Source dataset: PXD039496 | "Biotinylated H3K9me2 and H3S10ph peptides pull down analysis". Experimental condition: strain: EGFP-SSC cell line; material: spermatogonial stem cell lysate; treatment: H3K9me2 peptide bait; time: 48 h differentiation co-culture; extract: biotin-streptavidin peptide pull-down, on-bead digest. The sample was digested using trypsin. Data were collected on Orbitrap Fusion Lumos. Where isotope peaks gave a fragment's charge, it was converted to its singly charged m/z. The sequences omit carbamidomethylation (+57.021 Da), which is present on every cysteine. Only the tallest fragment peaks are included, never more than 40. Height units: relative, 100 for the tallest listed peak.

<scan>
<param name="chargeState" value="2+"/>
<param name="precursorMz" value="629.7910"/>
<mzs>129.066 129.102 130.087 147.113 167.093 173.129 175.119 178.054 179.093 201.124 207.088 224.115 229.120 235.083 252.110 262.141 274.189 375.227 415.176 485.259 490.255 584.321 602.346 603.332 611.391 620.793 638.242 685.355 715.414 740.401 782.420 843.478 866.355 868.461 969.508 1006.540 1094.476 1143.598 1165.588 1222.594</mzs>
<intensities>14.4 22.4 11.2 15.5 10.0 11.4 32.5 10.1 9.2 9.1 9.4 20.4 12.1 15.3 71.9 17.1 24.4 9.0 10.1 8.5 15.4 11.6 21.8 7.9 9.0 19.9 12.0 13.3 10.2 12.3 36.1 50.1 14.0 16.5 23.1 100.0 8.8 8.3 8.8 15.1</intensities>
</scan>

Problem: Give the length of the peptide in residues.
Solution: Number of residues: 11.

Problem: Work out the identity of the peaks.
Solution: 969.508 y9, 129.102 y1-H2O, 620.793 precursor-H2O++, 262.141 y2, 868.461 y8, 147.113 y1, 490.255 y4, 866.355 b8-H2O, 740.401 y6, 638.242 b6-H2O, 130.087 y1-NH3, 375.227 y3, 1094.476 b10-H2O, 485.259 y9++

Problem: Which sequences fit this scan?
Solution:
- ECTGAHIDIDK | firm

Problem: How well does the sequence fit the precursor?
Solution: +1.2 ppm, based on a calculated m/z of 629.7903.

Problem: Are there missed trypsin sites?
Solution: No site was missed.

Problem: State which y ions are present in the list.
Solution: y1, y2, y3, y4, y6, y8 and y9.

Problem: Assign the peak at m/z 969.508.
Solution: At m/z 969.508: y9, corresponding to the last 9 residues (TGAHIDIDK), charge 1+.